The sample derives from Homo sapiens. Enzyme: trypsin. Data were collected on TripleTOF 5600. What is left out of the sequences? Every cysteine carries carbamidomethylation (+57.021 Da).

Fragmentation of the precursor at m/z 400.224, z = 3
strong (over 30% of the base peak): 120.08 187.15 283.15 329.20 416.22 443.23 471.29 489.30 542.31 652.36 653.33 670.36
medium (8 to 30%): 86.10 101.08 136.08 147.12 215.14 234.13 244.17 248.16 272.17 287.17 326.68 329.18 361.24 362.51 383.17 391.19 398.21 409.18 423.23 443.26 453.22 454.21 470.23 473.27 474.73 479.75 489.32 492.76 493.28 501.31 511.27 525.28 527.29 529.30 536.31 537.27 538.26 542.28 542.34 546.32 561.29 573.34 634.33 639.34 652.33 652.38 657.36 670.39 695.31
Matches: {"TLSGGIQVNGPR": 0.99}
Modified residues: none
Formula: C50H87N17O17
Calculated mass: 1197.6466 Da
Share of listed intensity explained: 39%
Backbone bonds with an ion: 7 of 11
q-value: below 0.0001
Species: Homo sapiens
Neutral mass: 1197.650 Da
Fragment annotation:
86.10: imm L/I
187.15: a2
215.14: b2
272.17: y2
329.20: y3
398.21: b5-H2O
416.22: b5
443.23: y4
492.76: y10^2+
525.28: y5-NH3
529.30: b6
542.31: y5
639.34: b7-H2O
653.33: y6-NH3
657.36: b7
670.36: y6